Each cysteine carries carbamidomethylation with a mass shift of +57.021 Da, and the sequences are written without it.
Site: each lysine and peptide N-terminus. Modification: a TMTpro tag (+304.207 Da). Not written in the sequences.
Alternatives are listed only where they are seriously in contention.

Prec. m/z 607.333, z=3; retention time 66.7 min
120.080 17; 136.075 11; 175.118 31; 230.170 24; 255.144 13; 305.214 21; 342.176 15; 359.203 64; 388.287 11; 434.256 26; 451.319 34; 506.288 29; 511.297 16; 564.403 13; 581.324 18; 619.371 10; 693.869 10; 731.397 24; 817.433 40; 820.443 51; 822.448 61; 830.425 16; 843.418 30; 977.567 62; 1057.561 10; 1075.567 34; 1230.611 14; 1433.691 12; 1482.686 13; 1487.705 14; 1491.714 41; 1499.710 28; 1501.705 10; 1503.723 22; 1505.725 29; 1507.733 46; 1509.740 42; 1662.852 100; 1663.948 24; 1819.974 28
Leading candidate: EFFN[Deamidated]GKEPSR [0.99]
Theoretical neutral mass: 1818.9761 Da; Matched intensity: 35%; Bonds covered: 5 of 9; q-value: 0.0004; Protein match: Endoplasmic reticulum chaperone BiP (Hspa5, P20029); Protein positions: 378-387; Observed mass: 1818.977 Da; Stretches of unproven order: F3-N4, G5-E7, P8-S9
Identified fragments: y3 359.203, y6 977.567, y7-NH3 1075.567, y1 175.118, b4 843.418, precursor 1819.974, b1 434.256, b7^2 731.397, cleaved tag 305.214, b2 581.324, imm F 120.080, y3-NH3 342.176, internal-GKE 619.371, y9^2 693.869

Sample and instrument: This one is from Mus musculus. The sample: material: chondrocytes; extract: total protein (unenriched); fraction: 03. The proteins underwent trypsin digestion. Run on Orbitrap Fusion Lumos.